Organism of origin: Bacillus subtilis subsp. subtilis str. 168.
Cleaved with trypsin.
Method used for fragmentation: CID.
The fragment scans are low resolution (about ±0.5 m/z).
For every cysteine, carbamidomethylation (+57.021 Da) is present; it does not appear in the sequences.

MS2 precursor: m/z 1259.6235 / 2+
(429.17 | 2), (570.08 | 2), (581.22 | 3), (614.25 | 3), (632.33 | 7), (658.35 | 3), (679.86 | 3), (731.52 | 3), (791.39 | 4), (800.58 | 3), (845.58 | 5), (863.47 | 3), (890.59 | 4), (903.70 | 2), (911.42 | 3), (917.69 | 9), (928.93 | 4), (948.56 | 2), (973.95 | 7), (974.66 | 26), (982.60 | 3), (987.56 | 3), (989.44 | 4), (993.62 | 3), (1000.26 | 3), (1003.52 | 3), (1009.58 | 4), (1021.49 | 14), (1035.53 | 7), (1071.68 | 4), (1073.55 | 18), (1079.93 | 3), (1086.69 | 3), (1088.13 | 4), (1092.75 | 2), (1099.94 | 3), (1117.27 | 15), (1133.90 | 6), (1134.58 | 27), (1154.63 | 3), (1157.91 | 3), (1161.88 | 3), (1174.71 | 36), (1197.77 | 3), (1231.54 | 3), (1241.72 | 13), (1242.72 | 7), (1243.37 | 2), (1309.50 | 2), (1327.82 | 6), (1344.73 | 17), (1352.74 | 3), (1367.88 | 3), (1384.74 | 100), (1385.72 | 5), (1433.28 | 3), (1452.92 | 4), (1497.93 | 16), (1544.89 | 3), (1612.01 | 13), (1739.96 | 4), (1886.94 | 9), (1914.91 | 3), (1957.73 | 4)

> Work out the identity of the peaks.
y6	731.52
y7	845.58
y8	974.66
y9	1073.55
y10	1174.71
y12	1384.74
y13	1497.93
y14	1612.01
y15	1739.96
b8	1021.49
b9	1134.58
b10	1231.54
b11	1344.73
b13	1544.89
b16	1886.94
b8-18	1003.52
b11-17	1327.82
a8	993.62
y12 iso1	1385.72

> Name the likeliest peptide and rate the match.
{"VINCYEQNLPITVENVQNQSR": 0.99}

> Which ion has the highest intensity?
m/z 1384.74 is identified as y12, representing the last 12 residues (PITVENVQNQSR), charge 1+.

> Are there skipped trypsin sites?
No missed sites.

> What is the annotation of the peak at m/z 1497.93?
What appears at m/z 1497.93 is y13, namely the last 13 residues (LPITVENVQNQSR), charge 1+.

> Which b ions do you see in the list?
b8, b9, b10, b11, b13 and b16.